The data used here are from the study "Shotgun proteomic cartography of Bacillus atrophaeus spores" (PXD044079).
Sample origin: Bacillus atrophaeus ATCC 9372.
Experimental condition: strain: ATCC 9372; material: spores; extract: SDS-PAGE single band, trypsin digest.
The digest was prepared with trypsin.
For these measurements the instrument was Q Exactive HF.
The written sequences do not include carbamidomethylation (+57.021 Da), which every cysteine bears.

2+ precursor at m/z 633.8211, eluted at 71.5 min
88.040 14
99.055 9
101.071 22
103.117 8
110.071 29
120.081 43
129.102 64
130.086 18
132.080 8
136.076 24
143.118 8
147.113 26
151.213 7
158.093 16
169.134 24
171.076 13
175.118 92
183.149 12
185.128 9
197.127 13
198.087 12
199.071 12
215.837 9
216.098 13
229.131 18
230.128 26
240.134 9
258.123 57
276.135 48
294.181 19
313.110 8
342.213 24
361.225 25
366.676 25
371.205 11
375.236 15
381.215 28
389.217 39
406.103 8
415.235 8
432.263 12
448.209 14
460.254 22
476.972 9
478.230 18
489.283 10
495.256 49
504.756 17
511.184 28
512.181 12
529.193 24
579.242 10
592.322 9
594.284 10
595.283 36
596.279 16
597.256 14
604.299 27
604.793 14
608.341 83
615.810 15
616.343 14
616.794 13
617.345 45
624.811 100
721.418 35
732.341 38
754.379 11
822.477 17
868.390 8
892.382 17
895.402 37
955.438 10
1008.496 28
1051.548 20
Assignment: QSDNTIINSFK
Probability correct: 0.99
Modifications: none; Precursor mass error: +1.9 ppm; Matched intensity: 39%; From protein: Spore membrane component (BATR1942_09340, A0ABM5LYI6); Location: 173-183; Species: Bacillus atrophaeus; Order not fixed by the main ion series: Q1-S2, D3-N4
Fragment assignments: 88.040 (imm D), 101.071 (a1+), 120.081 (imm F), 129.102 (y1-H2O+), 130.086 (y1-NH3+), 147.113 (y1+), 198.087 (b2-H2O+), 199.071 (b2-NH3+), 216.098 (b2+), 294.181 (y2+), 313.110 (b3-H2O+), 381.215 (y3+), 460.254 (y8-NH3++), 478.230 (y4-NH3+), 495.256 (y4+), 529.193 (b5-NH3+), 608.341 (y5+), 624.811 (precursor-H2O++), 721.418 (y6+), 754.379 (b7-H2O+), 822.477 (y7+), 955.438 (b9-H2O+), 1051.548 (y9+)
Further peaks fit a co-eluting peptide: AWLYHFESGR/2 at m/z 633.31, with 175.118 (y1+), 258.123 (b2+), 371.205 (b3+), 595.283 (y5+), 732.341 (y6+), 895.402 (y7+), 1008.496 (y8+)